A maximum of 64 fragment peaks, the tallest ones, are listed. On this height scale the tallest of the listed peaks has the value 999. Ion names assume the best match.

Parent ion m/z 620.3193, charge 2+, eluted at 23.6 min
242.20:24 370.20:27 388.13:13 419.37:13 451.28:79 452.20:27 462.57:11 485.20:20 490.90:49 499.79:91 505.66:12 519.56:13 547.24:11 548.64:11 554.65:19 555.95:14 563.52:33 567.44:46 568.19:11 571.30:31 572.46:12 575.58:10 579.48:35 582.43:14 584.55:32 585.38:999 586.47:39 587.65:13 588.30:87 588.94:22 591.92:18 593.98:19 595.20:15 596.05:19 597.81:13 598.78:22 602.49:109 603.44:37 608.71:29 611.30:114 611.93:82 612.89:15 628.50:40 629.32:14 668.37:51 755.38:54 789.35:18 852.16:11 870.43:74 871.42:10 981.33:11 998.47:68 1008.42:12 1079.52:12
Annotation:
- 451.28: y1 +K(+304.21)
- 668.37: y3 +GC(+57.02)
- 755.38: y4 +S
- 870.43: y5 +D
- 998.47: y6 +Q
- 499.79: y6++
- 242.20: b2 +IQ
- 370.20: b3 +Q
- 490.90: y6-H2O++
- 611.30: y2 or b6-H2O
- 452.20: y1 M+1
- 871.42: y5 M+1
Call: IQQDSGC(+57.02)K(+304.21), probability 99%
Chemical formula: C44[13C]7H87N13[15N]2O18S
Theoretical neutral mass: 1238.6250 Da
Precursor error: -0.7 ppm
Intensity explained: 25%
Cleavages seen: 5 of 7
Protein's organism: Homo sapiens

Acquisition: Taxonomy: Homo sapiens. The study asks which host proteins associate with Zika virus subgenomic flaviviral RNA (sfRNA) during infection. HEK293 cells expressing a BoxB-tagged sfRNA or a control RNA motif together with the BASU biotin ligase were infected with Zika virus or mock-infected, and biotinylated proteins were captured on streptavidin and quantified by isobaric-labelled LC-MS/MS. Conditions of this sample: strain: HEK293; material: streptavidin pulldown of cell lysate; extract: biotinylated proteins (BASU proximity labelling, streptavidin enrichment); mixed conditions: ZIKV sfRNA-BoxB or control RNA motif, Zika virus or mock infection. Digestion enzyme: trypsin. For these measurements the instrument was Q Exactive HF and fragmentation was done by CID. Fragment m/z values are accurate only to about 0.5.